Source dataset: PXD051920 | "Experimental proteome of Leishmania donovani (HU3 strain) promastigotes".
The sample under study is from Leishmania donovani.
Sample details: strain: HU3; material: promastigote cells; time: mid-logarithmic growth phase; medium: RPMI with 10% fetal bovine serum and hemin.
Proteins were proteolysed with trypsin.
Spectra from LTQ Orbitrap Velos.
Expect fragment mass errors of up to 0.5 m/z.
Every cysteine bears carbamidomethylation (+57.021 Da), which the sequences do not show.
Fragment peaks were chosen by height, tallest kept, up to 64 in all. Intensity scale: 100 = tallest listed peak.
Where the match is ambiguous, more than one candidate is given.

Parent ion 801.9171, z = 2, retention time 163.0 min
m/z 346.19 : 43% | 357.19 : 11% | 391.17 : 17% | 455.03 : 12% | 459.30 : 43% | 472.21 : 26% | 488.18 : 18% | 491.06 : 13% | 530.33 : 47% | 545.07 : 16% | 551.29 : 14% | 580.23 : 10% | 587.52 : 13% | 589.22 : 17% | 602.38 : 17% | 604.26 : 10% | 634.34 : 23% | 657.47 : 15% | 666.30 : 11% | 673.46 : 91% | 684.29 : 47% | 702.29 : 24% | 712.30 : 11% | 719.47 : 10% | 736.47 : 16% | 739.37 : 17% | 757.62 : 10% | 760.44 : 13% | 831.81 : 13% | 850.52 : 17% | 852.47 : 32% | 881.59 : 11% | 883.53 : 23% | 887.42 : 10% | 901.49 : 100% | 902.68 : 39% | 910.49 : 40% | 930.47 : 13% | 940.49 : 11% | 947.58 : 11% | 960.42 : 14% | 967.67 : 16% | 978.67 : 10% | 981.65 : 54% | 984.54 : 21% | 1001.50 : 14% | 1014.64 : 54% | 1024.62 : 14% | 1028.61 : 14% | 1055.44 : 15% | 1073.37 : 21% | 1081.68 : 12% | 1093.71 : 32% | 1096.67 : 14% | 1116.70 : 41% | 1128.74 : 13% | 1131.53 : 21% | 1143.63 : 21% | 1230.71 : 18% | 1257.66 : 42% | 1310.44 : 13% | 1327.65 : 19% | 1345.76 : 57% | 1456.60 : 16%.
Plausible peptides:
- AWDDTIDLE[Methyl]ALAQK, probability 0.90
Mods: methylation on E9
Elemental formula: C71H111N17O25
Backbone bonds with an ion: 10 of 13
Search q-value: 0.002
Precursor neutral mass: 1601.820 Da
Stretches of unproven order: A1-W2, D7-L8, A12-Q13
Labelled peaks: y_3 346.19 | y_4 459.30 | b_4 488.18 | y_5 530.33 | b_5 589.22 | y_6 or y_12++ 673.46 | b_6-H2O 684.29 | b_6 702.29 | y_8-H2O 883.53 | y_8 901.49 | y_8 M+1 902.68 | b_8 930.47 | y_9 1014.64 | b_9-H2O 1055.44 | b_9 1073.37 | y_11 1230.71 | b_11 1257.66 | y_12-H2O 1327.65 | y_12 1345.76 | b_13 1456.60